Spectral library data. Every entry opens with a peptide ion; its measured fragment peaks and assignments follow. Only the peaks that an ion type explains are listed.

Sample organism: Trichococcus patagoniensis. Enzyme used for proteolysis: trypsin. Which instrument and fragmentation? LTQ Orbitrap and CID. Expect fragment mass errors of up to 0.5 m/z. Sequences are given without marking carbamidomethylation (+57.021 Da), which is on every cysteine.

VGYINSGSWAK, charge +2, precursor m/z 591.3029
319.89 14 b3
404.97 18 a4
504.12 7 y9-H2O²⁺
512.99 12 y9²⁺
541.65 10 y10²⁺
547.01 13 b5
548.27 20 y5
617.17 9 b6-NH3 or y6-H2O
635.36 22 y6
749.35 100 y7
862.26 47 y8
1025.21 14 y9
1082.32 27 y10
Assignment confidence: 99%